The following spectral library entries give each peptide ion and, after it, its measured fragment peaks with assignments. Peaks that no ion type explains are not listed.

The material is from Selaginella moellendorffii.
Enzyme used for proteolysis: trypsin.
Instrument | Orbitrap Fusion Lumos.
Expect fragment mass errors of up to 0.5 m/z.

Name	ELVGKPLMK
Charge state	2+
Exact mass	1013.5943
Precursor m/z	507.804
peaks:
215.24 0.022 (a2)
243.13 0.027 (b2)
488.39 0.033 (y4)
499.03 1.000 (p-18^2)
673.52 0.100 (y6)
674.44 0.055 (y6 isotope)
Certainty: probable, 95%

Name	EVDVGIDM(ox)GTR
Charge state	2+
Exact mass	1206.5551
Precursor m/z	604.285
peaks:
326.24 0.065 (b3-18)
344.19 0.062 (b3)
415.34 0.048 (a4)
425.26 0.135 (b4-18)
433.07 0.073 (y8^2)
443.30 0.104 (b4)
482.41 0.163 (b5-18)
483.31 0.056 (b5-18 isotope)
490.41 0.125 (y9^2)
577.42 0.066 (y5-18)
585.45 0.104 (a6)
708.50 0.129 (y6)
728.46 0.065 (b7)
765.51 1.000 (y7)
766.53 0.323 (y7 isotope)
864.62 0.097 (y8)
865.60 0.047 (y8 isotope)
979.67 0.184 (y9)
980.62 0.086 (y9 isotope)
Certainty: confident, 99%

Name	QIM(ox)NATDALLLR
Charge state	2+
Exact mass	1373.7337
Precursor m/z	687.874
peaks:
288.36 0.022 (y2)
514.55 0.023 (y4)
557.46 0.091 (b5-17)
558.54 0.025 (b5-17 isotope)
585.60 0.029 (y5)
658.56 0.030 (b6-17)
679.24 1.000 (p-18^2)
700.62 0.044 (y6)
801.72 0.128 (y7)
802.75 0.039 (y7 isotope)
844.58 0.039 (b8-17)
872.77 0.029 (y8)
957.65 0.043 (b9-17)
986.80 0.056 (y9)
1070.73 0.026 (b10-17)
1133.84 0.065 (y10)
1134.81 0.036 (y10 isotope)
Certainty: confident, 99%